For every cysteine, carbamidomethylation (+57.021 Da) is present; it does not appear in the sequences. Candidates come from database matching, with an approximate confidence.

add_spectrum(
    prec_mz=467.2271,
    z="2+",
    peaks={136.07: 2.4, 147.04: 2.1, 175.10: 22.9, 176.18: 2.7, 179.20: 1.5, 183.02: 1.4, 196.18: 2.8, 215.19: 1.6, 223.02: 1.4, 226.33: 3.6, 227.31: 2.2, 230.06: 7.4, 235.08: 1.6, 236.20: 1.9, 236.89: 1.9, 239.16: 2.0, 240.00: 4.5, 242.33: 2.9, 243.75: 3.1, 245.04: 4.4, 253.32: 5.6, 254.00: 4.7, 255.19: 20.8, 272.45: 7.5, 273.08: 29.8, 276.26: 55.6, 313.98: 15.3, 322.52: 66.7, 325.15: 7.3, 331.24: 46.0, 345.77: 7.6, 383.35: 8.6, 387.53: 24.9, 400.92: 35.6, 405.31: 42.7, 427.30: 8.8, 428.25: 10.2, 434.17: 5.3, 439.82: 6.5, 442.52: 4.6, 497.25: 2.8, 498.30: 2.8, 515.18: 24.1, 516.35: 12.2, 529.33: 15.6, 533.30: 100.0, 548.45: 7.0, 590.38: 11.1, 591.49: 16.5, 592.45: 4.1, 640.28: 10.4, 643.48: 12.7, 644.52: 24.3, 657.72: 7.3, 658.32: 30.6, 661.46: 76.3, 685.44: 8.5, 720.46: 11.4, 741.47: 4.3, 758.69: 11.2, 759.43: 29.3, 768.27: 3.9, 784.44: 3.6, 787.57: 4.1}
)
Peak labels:
175.10  y1 +R
276.26  y2 +T
405.31  y3 +E
533.30  y4 +Q
661.46  y5 +Q
331.24  y5++
273.08  b2 +[Formyl]-MI
529.33  b4 +QQ
658.32  b5 +E
759.43  b6 +T
255.19  b2-H2O
383.35  b3-H2O
640.28  b5-H2O
741.47  b6-H2O
Hits:
#1 [Formyl]-MIQQETR (confidence 90%)
Mods: formylation on the N-terminus; Elemental formula: C37H64N12O14S; Error: +1.2 ppm; Share of listed intensity explained: 53%; Protein: Large ribosomal subunit protein uL14 (rplN, P12875); Position in protein: 1-7; Taxon: Bacillus subtilis; Measured neutral mass: 932.440 Da

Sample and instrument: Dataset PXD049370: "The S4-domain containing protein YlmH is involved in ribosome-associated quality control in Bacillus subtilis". Organism: Bacillus subtilis subsp. subtilis str. 168. Proteins were digested with trypsin. Spectra were acquired on Q Exactive Plus. The fragment scans are low resolution (about ±0.5 m/z).